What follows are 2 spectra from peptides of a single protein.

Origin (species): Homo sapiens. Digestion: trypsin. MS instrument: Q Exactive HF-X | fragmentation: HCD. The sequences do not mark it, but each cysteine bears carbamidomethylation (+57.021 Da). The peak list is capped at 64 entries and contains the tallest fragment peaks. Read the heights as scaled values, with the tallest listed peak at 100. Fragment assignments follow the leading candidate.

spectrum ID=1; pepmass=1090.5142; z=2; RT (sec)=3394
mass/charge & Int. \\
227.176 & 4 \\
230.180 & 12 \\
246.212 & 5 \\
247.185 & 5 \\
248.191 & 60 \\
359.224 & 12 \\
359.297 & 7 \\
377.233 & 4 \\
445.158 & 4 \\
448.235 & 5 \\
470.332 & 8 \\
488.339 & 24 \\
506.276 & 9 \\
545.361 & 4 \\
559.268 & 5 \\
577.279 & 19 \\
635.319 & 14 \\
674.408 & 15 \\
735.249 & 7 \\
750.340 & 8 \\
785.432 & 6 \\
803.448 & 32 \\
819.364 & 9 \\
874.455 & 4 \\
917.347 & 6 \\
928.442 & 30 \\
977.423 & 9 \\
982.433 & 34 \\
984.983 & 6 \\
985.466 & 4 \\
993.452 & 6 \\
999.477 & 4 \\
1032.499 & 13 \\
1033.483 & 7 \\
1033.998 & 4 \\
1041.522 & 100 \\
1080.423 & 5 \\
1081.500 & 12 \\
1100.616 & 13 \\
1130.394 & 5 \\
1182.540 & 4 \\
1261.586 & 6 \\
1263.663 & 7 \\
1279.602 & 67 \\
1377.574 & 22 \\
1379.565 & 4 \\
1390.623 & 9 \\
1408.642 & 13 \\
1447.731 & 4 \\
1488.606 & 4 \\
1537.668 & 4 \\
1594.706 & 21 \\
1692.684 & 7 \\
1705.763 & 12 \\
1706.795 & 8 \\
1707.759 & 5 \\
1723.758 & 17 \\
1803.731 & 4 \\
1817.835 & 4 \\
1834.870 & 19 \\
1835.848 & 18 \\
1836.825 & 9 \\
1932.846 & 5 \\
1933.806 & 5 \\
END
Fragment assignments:
1041.52	precursor-H3PO4++
1279.60	y11-H3PO4
248.19	y2
982.43	y8-H3PO4
803.45	b7
928.44	y16-H3PO4++
488.34	b4
1377.57	y11
1594.71	y14-H3PO4
1834.87	b16-H3PO4
1723.76	y15-H3PO4
674.41	b6
635.32	y5
1100.62	b10
1408.64	y12-H3PO4
1081.50	precursor-H2O++
359.22	y3-H2O
230.18	y2-H2O
819.36	y7-H3PO4
977.42	y16++
506.28	y4
750.34	y6
470.33	b4-H2O
359.30	b3
1692.68	y14
1263.66	b11
785.43	b7-H2O
984.98	y17-H3PO4++
917.35	y7
448.24	int. K[Label:2H(4)]EGE
1080.42	y8
246.21	int. LK[Label:2H(4)]
1932.85	b16
1488.61	y12-H2O
227.18	b2
1182.54	y10-H3PO4
377.23	y3
1803.73	y15-H2O
1537.67	y13-H3PO4
545.36	b5
1447.73	b13-H3PO4
445.16	int. EGEE
Potential peptides:
1. LLK[Label:2H(4)]EGEEPTVYS[Phospho]DEEEPK[Label:2H(4)] - almost certain, 99%

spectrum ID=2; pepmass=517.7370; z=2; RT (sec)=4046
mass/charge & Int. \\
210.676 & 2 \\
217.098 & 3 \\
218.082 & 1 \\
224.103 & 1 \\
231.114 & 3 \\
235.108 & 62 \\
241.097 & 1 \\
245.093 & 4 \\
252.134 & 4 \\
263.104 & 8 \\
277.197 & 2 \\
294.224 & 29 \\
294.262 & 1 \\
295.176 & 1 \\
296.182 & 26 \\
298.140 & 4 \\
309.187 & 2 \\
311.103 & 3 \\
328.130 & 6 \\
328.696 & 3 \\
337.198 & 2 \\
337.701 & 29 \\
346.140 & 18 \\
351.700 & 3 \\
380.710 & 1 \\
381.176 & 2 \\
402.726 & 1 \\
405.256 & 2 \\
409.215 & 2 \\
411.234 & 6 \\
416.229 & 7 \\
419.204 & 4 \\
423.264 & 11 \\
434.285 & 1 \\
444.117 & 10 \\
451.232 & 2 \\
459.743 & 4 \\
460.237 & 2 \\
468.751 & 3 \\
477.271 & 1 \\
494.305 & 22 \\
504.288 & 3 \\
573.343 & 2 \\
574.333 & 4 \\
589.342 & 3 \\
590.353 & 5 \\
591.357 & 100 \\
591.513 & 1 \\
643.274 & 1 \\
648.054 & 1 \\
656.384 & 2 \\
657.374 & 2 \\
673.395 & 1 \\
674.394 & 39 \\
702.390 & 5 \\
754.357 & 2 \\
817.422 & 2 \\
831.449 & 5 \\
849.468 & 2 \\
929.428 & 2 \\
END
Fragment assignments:
591.36	y5
235.11	a2
674.39	y6-H3PO4
337.70	y6-H3PO4++
294.22	y2
296.18	y5++
494.31	y4
346.14	b3-H3PO4
423.26	y3
444.12	b3
263.10	b2
411.23	y7-H3PO4++
574.33	y5-NH3
245.09	b2-H2O
298.14	int. PAE
468.75	precursor-H3PO4++
754.36	y6-H2O
573.34	y5-H2O
405.26	y3-H2O
277.20	y2-NH3
643.27	b6-H3PO4
477.27	y4-NH3
Potential peptides:
1. DFT[Phospho]PAELR[Label:13C(6)] - almost certain, 99%

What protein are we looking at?
Membrane-associated progesterone receptor component 1 (PGRMC1, O00264).

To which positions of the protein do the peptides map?
DFTPAELR (72-79), LLKEGEEPTVYSDEEEPK (170-187).

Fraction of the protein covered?
26/195 residues (13%).